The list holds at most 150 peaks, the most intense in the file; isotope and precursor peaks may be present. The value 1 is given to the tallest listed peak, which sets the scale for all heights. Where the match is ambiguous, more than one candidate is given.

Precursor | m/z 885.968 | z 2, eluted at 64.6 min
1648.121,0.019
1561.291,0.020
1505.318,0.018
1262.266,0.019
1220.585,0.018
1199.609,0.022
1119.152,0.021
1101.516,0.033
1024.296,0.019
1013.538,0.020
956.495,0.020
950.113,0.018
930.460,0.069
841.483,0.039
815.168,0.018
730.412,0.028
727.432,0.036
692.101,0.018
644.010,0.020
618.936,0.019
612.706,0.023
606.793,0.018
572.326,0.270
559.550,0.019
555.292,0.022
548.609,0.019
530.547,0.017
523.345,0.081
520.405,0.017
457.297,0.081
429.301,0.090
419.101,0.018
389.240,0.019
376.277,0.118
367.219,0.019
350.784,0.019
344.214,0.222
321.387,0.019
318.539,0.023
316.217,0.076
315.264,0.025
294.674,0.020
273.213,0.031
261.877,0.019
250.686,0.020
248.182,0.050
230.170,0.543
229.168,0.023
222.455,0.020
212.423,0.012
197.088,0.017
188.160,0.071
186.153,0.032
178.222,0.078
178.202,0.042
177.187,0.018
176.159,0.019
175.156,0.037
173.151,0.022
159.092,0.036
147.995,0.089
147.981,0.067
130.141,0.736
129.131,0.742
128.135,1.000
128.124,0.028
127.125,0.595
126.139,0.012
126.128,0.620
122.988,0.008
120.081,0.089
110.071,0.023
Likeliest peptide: (tmt)-NLDWGDNGFFK(tmt)
Assignment confidence: 0.99
Also possible: none found
Theoretical neutral mass: 1769.9143 Da
Explained intensity: 82%
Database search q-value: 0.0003
From protein: Cathepsin B (Ctsb, P10605)
Protein positions: 301-311
Neutral mass: 1769.921 Da
Residues whose order the peaks leave open: none
Identified fragments:
m/z 128.135: reporter ion
m/z 129.131: reporter ion
m/z 130.141: reporter ion
m/z 126.128: reporter ion
m/z 127.125: reporter ion
m/z 230.170: whole tag
m/z 572.326: b3
m/z 344.214: b1
m/z 376.277: y1
m/z 429.301: a2
m/z 120.081: immonium F
m/z 457.297: b2
m/z 523.345: y2
m/z 316.217: a1
m/z 930.460: b6
m/z 841.483: y5
m/z 159.092: immonium W
m/z 727.432: y4
m/z 1101.516: b8
m/z 128.124: reporter ion
m/z 1199.609: y8
m/z 555.292: b3-NH3
m/z 956.495: y6
m/z 1013.538: y7

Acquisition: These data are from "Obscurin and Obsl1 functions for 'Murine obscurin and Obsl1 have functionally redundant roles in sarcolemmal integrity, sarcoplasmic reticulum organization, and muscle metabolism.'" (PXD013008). Source species: Mus musculus. Sample conditions: run type: fraction series; material: soleus muscle. Digestion: trypsin. Instrument = LTQ Orbitrap Elite; fragmentation = HCD.